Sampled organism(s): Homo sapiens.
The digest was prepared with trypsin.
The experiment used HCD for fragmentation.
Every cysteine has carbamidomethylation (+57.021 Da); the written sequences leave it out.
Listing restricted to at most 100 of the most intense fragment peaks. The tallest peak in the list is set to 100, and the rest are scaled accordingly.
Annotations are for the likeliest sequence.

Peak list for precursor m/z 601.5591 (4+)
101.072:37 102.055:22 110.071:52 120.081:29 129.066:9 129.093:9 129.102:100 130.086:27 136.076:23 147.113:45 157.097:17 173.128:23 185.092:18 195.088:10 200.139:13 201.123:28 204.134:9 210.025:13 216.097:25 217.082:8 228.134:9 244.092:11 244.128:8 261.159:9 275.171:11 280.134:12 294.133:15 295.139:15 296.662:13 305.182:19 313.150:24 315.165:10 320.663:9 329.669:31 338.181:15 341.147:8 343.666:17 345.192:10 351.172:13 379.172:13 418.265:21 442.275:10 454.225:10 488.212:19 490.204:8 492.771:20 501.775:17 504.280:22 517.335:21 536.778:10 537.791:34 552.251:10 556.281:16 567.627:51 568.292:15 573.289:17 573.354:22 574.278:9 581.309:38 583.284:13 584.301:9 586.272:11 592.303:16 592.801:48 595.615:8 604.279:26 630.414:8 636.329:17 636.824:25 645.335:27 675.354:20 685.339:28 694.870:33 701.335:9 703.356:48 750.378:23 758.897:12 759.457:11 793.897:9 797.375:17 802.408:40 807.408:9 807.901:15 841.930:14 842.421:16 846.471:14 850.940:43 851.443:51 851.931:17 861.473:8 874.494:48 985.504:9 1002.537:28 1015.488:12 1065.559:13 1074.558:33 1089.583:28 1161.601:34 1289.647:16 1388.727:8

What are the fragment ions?
y(1) = 147.113, y(2) = 204.134, y(3) = 275.171, y(8) = 846.471, y(10) = 1074.558, y(10)++ = 537.791, y(11) = 1161.601, y(11)++ = 581.309, y(12) = 1289.647, y(12)++ = 645.335, y(13) = 1388.727, y(13)++ = 694.870, y(14)++ = 758.897, y(15)++ = 802.408, y(16)++ = 850.940, y(16)+++ = 567.627, y(21)+++ = 750.378, b(4) = 379.172, b(6) = 604.279, b(7) = 703.356, b(10) = 1015.488, y(1)-H2O = 129.102, y(1)-NH3 = 130.086, y(12)-H2O++ = 636.329, y(12)-NH3++ = 636.824, y(15)-NH3++ = 793.897, y(16)-H2O++ = 841.930, y(16)-NH3++ = 842.421, b(6)-H2O = 586.272, b(6)-NH3++ = 294.133, b(7)-H2O = 685.339, b(7)-NH3++ = 343.666, a(7) = 675.354, internal SPQ-H2O = 295.139, internal SPQ = 313.150, internal SQV = 315.165, immonium Q = 101.072, immonium H = 110.071, y(16)++ M+1 = 851.443

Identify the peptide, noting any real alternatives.
GPHSPQVPSQVQSPMTSRLNAGK
Posterior probability: 99%
Other contenders: none found